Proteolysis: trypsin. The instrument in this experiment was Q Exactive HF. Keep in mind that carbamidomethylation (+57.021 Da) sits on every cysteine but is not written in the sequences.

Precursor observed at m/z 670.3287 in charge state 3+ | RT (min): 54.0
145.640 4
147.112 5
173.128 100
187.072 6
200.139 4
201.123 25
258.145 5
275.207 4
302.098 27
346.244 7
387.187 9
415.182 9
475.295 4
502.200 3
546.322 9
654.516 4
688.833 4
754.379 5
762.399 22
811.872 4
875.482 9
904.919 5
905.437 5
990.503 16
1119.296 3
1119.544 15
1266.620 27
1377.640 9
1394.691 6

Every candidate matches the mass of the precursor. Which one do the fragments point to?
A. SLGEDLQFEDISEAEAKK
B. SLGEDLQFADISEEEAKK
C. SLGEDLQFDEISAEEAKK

Option A, SLGEDLQFEDISEAEAKK. How many b and y ions does each candidate match? 16 for A, 12 for B and 14 for C.

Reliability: 99%
Peak labels:
147.112 → y1
275.207 → y2
346.244 → y3
475.295 → y4
546.322 → y5
762.399 → y7
875.482 → y8
990.503 → y9
1119.544 → y10
1266.620 → y11
1394.691 → y12
754.379 → y13²⁺
904.919 → y16²⁺
201.123 → b2
258.145 → b3
387.187 → b4
1377.640 → y12-NH3
688.833 → y12-H2O²⁺
173.128 → a2
187.072 → GE internal
200.139 → AK internal
302.098 → GED internal
415.182 → LGED internal